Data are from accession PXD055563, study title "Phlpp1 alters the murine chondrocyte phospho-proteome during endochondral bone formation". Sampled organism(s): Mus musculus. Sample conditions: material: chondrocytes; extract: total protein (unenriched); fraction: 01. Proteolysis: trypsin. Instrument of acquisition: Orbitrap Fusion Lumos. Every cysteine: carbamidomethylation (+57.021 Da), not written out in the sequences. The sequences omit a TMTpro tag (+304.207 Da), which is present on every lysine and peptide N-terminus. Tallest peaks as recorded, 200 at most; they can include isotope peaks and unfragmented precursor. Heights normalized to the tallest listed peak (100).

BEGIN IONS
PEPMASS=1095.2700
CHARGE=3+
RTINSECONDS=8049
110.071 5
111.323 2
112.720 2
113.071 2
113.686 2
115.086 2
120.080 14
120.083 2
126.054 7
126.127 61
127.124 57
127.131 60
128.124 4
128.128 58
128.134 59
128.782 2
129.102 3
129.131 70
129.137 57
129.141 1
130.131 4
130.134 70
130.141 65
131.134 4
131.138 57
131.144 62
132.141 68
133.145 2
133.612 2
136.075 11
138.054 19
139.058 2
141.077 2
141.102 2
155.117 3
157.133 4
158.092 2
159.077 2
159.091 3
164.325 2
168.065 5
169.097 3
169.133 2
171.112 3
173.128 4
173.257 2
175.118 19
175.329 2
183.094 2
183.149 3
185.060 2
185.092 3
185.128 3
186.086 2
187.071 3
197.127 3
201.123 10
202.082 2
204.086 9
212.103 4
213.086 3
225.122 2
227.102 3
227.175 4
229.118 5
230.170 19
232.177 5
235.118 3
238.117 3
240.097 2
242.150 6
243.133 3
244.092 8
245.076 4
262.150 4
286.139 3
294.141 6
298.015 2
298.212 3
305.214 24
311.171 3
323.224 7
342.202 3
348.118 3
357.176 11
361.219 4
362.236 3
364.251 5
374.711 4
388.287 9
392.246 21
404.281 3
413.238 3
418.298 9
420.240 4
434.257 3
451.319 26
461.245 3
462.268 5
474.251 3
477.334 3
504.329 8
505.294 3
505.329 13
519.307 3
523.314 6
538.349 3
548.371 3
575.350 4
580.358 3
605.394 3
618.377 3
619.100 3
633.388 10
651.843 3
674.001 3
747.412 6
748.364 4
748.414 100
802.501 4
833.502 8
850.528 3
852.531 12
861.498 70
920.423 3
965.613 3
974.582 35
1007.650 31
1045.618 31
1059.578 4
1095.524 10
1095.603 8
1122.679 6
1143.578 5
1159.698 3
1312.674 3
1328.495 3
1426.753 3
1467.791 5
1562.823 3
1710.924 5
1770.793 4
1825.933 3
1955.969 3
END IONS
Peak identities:
175.118	y1 +R
262.150	y2 +S
361.219	y3 +V
462.268	y4 +T
575.350	y5 +L
1007.650	y6 +K
504.329	y6(2+)
1122.679	y7 +D
1467.791	y10 +SEE
392.246	b1 +S
505.329	b2 +L
633.388	b3 +Q
748.414	b4 +D
861.498	b5 +I
974.582	b6 +I
1045.618	b7 +A
158.092	y1-NH3
364.251	a1
477.334	a2
605.394	a3
833.502	a5
157.133	int. IA-CO
171.112	int. LG
173.128	int. LS-CO
185.128	int. IA
201.123	int. LS
225.122	int. EL-H2O
227.175	int. II
229.118	int. DI
242.150	int. LQ
243.133	int. EL
244.092	int. QD
245.076	int. DE
298.212	int. IIA
342.202	int. DII
357.176	int. LQD
413.238	int. DIIA
305.214	tag ion
126.127	reporter
127.124	reporter
127.131	reporter
128.124	reporter
128.128	reporter
128.134	reporter
129.131	reporter
129.137	reporter
129.141	reporter
130.131	reporter
130.134	reporter
130.141	reporter
131.134	reporter
131.138	reporter
131.144	reporter
132.141	reporter
133.145	reporter
Best match: SLQDIIAILGMDELSEEDKLTVSR (near certain)
Share of listed intensity explained: 76%
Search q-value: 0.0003
Protein's organism: Mus musculus
Precursor neutral mass: 3282.788 Da